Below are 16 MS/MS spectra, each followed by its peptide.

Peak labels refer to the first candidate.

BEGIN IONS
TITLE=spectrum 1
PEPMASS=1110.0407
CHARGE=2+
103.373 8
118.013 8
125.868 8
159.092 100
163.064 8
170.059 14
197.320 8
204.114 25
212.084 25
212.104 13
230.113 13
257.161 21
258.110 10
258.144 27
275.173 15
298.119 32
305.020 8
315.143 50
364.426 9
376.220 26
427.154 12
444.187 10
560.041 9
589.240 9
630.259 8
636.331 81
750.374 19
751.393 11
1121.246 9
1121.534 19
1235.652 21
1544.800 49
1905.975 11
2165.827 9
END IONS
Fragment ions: y2+ = 275.173 | y3+ = 376.220 | y5+ = 636.331 | y6+ = 750.374 | y13+ = 1544.800 | b2+ = 315.143 | b3+ = 444.187 | y2-H2O+ = 257.161 | y2-NH3+ = 258.144 | b2-NH3+ = 298.119 | b3-NH3+ = 427.154 | internal PN = 212.104 | internal TQ = 230.113 | Imm-W = 159.092
Match: WQEGSSPNVLENKNPYTQK
Estimated probability: 90%

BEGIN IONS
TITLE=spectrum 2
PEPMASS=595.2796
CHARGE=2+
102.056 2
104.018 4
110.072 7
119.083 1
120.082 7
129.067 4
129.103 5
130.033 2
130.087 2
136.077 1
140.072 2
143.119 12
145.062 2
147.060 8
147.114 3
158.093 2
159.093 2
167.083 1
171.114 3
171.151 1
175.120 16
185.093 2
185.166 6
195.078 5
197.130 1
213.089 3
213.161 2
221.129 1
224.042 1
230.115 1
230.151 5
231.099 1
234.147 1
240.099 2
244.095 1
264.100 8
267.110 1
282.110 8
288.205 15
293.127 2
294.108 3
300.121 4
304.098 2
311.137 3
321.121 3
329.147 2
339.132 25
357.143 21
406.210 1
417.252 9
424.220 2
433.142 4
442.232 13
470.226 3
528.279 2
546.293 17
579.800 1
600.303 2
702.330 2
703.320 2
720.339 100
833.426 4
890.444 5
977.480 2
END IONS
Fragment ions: y1+ = 175.120 | y2+ = 288.205 | y3+ = 417.252 | y4+ = 546.293 | y5+ = 720.339 | y6+ = 833.426 | y7+ = 890.444 | y8+ = 977.480 | b2+ = 213.089 | b3+ = 300.121 | b4+ = 357.143 | b5+ = 470.226 | y1-NH3+ = 158.093 | y4-H2O+ = 528.279 | y5-H2O+ = 702.330 | b2-H2O+ = 195.078 | b3-H2O+ = 282.110 | b4-H2O+ = 339.132 | a2+ = 185.093 | a4+ = 329.147 | a5+ = 442.232 | internal GI-CO = 143.119 | internal SG = 145.062 | internal GI = 171.114 | internal C[+71.0371]E = 304.098 | internal C[+71.0371]EE = 433.142 | Imm-E = 102.056
Match: [-17.0265]-QTSGIC[+71.0371]EELR
Estimated probability: 90%

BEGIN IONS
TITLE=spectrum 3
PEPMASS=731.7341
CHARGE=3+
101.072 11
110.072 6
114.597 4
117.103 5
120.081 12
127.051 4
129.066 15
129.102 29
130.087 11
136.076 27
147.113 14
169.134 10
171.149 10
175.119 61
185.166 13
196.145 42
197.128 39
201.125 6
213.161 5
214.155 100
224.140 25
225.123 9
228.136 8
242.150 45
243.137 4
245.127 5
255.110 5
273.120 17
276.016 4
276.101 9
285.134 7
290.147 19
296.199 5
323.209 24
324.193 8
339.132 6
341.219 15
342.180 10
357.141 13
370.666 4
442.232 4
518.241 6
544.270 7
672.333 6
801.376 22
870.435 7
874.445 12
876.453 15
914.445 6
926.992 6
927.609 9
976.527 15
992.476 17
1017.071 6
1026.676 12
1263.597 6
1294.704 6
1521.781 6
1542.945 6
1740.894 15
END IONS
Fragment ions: y1+ = 175.119 | y2+ = 290.147 | y11+ = 1294.704 | y16++ = 926.992 | y17++ = 976.527 | b2+ = 242.150 | b3+ = 341.219 | y2-NH3+ = 273.120 | b2-H2O+ = 224.140 | b2-NH3+ = 225.123 | b3-H2O+ = 323.209 | b3-NH3+ = 324.193 | a1+ = 101.072 | a2+ = 214.155 | internal IV-CO = 185.166 | internal IS = 201.125 | internal IV = 213.161 | internal EI = 243.137
Match: QIVISSDRPPKEIPTLEDR
Estimated probability: 90%

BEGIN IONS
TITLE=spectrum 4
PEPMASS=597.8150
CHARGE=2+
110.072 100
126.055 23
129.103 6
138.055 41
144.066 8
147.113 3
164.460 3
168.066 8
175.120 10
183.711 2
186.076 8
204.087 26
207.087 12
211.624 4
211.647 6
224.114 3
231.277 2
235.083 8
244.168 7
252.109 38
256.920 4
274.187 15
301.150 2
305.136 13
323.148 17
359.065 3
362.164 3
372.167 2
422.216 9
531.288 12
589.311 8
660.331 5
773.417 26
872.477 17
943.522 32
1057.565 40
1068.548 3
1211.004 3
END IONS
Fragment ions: y1+ = 175.120 | y2+ = 274.187 | y5+ = 531.288 | y6+ = 660.331 | y7+ = 773.417 | y8+ = 872.477 | y9+ = 943.522 | y10+ = 1057.565 | b2+ = 252.109 | b3+ = 323.148 | b4+ = 422.216 | b2-NH3+ = 235.083 | b3-H2O+ = 305.136 | a2+ = 224.114 | Imm-H = 110.072
Match: HNAVIEGAEVR
Estimated probability: 99%

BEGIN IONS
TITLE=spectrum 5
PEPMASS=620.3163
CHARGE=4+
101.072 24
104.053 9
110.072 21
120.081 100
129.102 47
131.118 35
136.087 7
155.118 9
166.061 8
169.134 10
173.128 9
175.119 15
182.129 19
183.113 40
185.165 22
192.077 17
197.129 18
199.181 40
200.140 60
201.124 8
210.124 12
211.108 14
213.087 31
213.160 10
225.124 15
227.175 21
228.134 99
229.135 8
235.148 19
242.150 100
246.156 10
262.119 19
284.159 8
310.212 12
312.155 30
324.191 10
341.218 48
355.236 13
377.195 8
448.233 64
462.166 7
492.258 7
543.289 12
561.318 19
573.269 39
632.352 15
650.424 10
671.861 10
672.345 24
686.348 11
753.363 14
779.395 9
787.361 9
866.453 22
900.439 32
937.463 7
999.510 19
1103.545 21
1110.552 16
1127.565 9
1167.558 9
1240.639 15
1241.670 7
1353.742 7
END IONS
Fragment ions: y1+ = 175.119 | y2+ = 246.156 | y3+ = 377.195 | y4+ = 448.233 | y5+ = 561.318 | y6+ = 632.352 | y7+ = 779.395 | y9+ = 937.463 | y11+ = 1167.558 | b2+ = 228.134 | b3+ = 341.218 | b6+ = 650.424 | y11-CH4SO+ = 1103.545 | b2-H2O+ = 210.124 | b2-NH3+ = 211.108 | b3-NH3+ = 324.191 | a2+ = 200.140 | internal IPV = 310.212 | Imm-M = 104.053 | b2+ M+1 = 229.135
Match: LNIPVISAGMDTVTESAM(ox)AIAMAR
Estimated probability: 98%

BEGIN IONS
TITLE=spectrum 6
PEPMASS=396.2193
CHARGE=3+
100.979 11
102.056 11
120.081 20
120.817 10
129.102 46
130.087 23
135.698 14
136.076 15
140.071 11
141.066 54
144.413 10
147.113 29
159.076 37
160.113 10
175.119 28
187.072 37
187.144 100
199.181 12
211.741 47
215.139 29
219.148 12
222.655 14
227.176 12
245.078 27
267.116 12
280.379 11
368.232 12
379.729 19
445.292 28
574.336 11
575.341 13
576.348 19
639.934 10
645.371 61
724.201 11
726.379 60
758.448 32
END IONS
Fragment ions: y1+ = 175.119 | y4+ = 445.292 | y5+ = 574.336 | y6+ = 645.371 | y7+ = 758.448 | y7++ = 379.729 | b2+ = 187.072 | a2+ = 159.076 | Imm-E = 102.056
Match: ADELIAEAAKR
Estimated probability: 99%

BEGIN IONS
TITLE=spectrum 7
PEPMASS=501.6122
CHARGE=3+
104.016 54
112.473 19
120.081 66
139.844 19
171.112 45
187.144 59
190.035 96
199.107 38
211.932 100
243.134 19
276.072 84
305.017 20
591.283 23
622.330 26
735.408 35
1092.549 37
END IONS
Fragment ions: y5+ = 622.330 | y6+ = 735.408 | y9+ = 1092.549 | Imm-F = 120.081
Match: VPTLEEVLDRFGK
Estimated probability: 90%

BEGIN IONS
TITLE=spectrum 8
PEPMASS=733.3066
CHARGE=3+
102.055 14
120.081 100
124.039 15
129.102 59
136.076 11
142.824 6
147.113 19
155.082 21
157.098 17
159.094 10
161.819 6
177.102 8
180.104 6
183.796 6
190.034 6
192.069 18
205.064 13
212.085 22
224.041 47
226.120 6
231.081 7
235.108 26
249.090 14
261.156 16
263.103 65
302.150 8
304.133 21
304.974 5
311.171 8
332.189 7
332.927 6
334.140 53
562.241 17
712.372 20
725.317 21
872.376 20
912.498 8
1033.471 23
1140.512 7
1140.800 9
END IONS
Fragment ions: y1+ = 147.113 | y2+ = 261.156 | y3+ = 332.189 | y5+ = 562.241 | y6+ = 725.317 | y7+ = 872.376 | b2+ = 157.098 | b3+ = 304.133 | a2+ = 129.102 | internal PG = 155.082 | internal GM(ox) = 205.064 | internal APG = 226.120 | internal M(ox)T-H2O = 231.081 | internal M(ox)T = 249.090 | internal PGF = 302.150 | internal GFE = 334.140 | Imm-E = 102.055 | Imm-F = 120.081 | Imm-Y = 136.076
Match: GVM(ox)TSEAPGFEGM(ox)FYDDANK
Estimated probability: 90%

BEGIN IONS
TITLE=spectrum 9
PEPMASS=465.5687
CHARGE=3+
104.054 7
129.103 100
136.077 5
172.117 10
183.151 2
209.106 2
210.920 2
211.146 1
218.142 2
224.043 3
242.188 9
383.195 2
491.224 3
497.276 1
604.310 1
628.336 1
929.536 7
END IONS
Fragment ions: y4+ = 491.224 | y5+ = 604.310 | b6+ = 628.336 | Imm-Y = 136.077
Match: KPTDSVYISNDR
Estimated probability: 90%

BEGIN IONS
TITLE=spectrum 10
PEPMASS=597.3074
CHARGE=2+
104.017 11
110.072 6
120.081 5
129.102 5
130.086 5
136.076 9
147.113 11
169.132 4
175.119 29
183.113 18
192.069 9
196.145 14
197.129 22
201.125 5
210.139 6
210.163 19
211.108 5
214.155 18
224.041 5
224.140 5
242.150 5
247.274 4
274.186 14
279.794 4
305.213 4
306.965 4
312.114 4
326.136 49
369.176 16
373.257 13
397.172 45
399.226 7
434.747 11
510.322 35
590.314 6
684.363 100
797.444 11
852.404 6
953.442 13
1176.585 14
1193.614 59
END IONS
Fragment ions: y1+ = 175.119 | y2+ = 274.186 | y3+ = 373.257 | y4+ = 510.322 | y5+ = 684.363 | y6+ = 797.444 | y6++ = 399.226 | y7++ = 434.747 | b2+ = 211.108 | b3+ = 326.136 | b4+ = 397.172 | a2+ = 183.113 | a4+ = 369.176 | prec+ = 1193.614 | internal C[+71.0371]H = 312.114 | Imm-H = 110.072
Match: [-17.0265]-QVDAIC[+71.0371]HVVR
Estimated probability: 90%

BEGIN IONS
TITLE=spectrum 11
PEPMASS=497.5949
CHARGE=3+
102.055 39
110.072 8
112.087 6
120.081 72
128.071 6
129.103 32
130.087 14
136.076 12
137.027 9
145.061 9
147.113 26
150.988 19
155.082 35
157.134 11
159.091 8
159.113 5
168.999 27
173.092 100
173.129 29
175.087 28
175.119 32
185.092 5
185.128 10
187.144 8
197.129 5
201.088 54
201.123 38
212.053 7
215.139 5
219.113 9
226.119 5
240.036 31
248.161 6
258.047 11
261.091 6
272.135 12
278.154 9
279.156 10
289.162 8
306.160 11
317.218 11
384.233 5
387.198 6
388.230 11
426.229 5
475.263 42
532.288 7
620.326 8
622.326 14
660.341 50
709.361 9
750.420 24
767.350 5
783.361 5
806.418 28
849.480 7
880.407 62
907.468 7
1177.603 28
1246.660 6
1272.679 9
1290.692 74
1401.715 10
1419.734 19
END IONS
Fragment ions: y1+ = 175.119 | y2+ = 289.162 | y3+ = 388.230 | y4+ = 475.263 | y5+ = 622.326 | y6+ = 709.361 | y7+ = 806.418 | y8+ = 907.468 | y9++ = 532.288 | y10+ = 1177.603 | y11+ = 1290.692 | y12+ = 1419.734 | b2+ = 201.088 | y2-NH3+ = 272.135 | y11-H2O+ = 1272.679 | y12-H2O+ = 1401.715 | a2+ = 173.092 | internal PS = 185.092 | internal LNR = 384.233 | Imm-E = 102.055 | Imm-R-NH3 = 112.087 | Imm-F = 120.081
Match: AELNRTPSFSVNR
Estimated probability: 99%

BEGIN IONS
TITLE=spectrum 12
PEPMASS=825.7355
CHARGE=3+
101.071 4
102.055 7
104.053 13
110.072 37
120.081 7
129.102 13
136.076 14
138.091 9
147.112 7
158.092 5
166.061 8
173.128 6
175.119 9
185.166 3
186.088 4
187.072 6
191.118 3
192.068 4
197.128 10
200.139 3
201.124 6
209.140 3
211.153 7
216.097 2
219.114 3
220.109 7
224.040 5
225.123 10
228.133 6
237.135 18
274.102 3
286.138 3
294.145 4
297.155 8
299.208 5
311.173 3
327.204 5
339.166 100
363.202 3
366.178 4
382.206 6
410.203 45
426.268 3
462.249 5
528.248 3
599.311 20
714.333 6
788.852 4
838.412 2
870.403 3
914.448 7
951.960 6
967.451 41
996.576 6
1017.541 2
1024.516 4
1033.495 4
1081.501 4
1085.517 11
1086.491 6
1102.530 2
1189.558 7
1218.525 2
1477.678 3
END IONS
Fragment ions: y1+ = 147.112 | y7+ = 870.403 | y8+ = 967.451 | y9+ = 1081.501 | y13+ = 1477.678 | y15++ = 838.412 | y18++ = 951.960 | y19++ = 1033.495 | b2+ = 225.123 | b3+ = 339.166 | b4+ = 410.203 | y1-H2O+ = 129.102 | y17-H2O++ = 914.448 | y19-H2O++ = 1024.516 | a2+ = 197.128 | a3+ = 311.173 | a4+ = 382.206 | internal NA-CO = 158.092 | internal VT-CO = 173.128 | internal NA = 186.088 | internal LN-CO = 200.139 | internal VT = 201.124 | internal LN = 228.133 | internal GGIV = 327.204 | Imm-Q = 101.071 | Imm-E = 102.055 | Imm-H = 110.072 | Imm-Y = 136.076
Match: (pyro)-QLNAYGGIVVTASHNPPEYNGYK
Estimated probability: 90%

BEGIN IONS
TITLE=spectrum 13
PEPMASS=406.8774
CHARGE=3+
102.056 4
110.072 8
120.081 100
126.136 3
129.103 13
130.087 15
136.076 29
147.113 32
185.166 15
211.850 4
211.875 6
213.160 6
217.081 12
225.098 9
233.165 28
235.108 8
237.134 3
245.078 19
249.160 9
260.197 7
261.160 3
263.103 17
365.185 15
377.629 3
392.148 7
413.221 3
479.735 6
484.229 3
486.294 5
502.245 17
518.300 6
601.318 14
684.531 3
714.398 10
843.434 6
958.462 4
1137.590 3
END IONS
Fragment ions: y1+ = 147.113 | y3+ = 365.185 | y4+ = 502.245 | y5+ = 601.318 | y6+ = 714.398 | y7+ = 843.434 | y8+ = 958.462 | y8++ = 479.735 | b2+ = 261.160 | y1-H2O+ = 129.103 | y1-NH3+ = 130.087 | y4-H2O+ = 484.229 | y7-H2O++ = 413.221 | a2+ = 233.165 | internal IV-CO = 185.166 | internal IV = 213.160 | internal DE-CO = 217.081 | internal HS = 225.098 | internal FD-CO = 235.108 | internal VH = 237.134 | internal DE = 245.078 | internal FD = 263.103 | internal FDE = 392.148 | Imm-E = 102.056 | Imm-H = 110.072 | Imm-F = 120.081
Match: LFDEIVHSMK
Estimated probability: 99%

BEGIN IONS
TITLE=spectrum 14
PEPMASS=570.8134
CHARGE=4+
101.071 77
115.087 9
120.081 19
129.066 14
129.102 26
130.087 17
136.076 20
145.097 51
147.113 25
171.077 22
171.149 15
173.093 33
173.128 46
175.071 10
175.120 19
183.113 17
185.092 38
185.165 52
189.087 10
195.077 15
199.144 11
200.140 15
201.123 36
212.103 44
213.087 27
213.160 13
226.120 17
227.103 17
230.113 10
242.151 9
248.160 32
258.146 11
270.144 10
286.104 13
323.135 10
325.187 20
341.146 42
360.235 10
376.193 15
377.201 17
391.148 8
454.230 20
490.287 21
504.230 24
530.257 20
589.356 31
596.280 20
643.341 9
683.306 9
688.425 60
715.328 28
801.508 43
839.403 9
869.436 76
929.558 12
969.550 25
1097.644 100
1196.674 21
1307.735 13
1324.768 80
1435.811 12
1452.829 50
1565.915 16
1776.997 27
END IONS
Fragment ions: y1+ = 147.113 | y3+ = 360.235 | y9+ = 1097.644 | y11+ = 1324.768 | y12+ = 1452.829 | y13+ = 1565.915 | y15+ = 1776.997 | b2+ = 201.123 | b5+ = 504.230 | b7+ = 715.328 | y1-H2O+ = 129.102 | y1-NH3+ = 130.087 | y11-NH3+ = 1307.735 | y12-NH3+ = 1435.811 | b2-H2O+ = 183.113 | b3-H2O+ = 270.144 | a2+ = 173.128 | internal PNL = 325.187 | internal SSTD = 391.148 | Imm-Q = 101.071
Match: LSSTDPNLQNIPIRLEEGRK
Estimated probability: 90%

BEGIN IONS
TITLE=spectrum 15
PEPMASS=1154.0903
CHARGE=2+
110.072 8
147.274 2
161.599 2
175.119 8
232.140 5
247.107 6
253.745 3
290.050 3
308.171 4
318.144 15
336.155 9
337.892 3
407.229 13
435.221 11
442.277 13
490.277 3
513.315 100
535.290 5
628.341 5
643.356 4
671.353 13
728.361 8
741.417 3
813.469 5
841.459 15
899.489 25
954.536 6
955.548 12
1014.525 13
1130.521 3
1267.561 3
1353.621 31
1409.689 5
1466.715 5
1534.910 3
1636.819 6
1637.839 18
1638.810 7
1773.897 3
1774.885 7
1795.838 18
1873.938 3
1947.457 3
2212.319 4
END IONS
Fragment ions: y1+ = 175.119 | y2+ = 232.140 | y4+ = 442.277 | y5+ = 513.315 | y6+ = 628.341 | y7+ = 741.417 | y9+ = 899.489 | y10+ = 1014.525 | y13+ = 1353.621 | y14+ = 1466.715 | y16+ = 1636.819 | y17+ = 1773.897 | b3+ = 336.155 | b4+ = 435.221 | b6+ = 671.353 | b7+ = 728.361 | b8+ = 841.459 | b9+ = 954.536 | b2-H2O+ = 247.107 | b3-H2O+ = 318.144 | a4+ = 407.229 | a6+ = 643.356 | internal HGL = 308.171 | Imm-H = 110.072 | y17+ M+1 = 1774.885
Match: YTAVVHGLISHDDGTIDAPIGR
Estimated probability: 99%

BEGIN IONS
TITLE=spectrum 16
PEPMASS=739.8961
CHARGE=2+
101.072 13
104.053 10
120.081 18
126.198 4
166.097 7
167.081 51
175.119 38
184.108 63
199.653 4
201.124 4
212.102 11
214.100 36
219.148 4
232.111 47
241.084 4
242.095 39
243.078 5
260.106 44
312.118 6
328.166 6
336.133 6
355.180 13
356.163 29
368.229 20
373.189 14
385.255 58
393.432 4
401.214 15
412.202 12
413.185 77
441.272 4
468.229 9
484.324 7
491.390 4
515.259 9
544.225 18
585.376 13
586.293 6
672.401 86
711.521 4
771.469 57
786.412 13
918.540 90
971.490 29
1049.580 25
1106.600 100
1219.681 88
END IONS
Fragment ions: y1+ = 175.119 | y3+ = 385.255 | y4+ = 484.324 | y5+ = 585.376 | y6+ = 672.401 | y7+ = 771.469 | y8+ = 918.540 | y9+ = 1049.580 | y10+ = 1106.600 | y11+ = 1219.681 | b2+ = 260.106 | b3+ = 373.189 | y3-NH3+ = 368.229 | b2-H2O+ = 242.095 | b2-NH3+ = 243.078 | b3-H2O+ = 355.180 | b3-NH3+ = 356.163 | b4-H2O+ = 412.202 | b4-NH3+ = 413.185 | b5-NH3+ = 544.225 | a1+ = 101.072 | a2+ = 232.111 | internal TV = 201.124 | Imm-M = 104.053 | Imm-F = 120.081
Match: QMLGMFVSTVPLR
Estimated probability: 99%

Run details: Source organism: Bacillus subtilis subsp. subtilis str. 168. The peptides result from digestion with trypsin. Spectra were acquired on Q Exactive.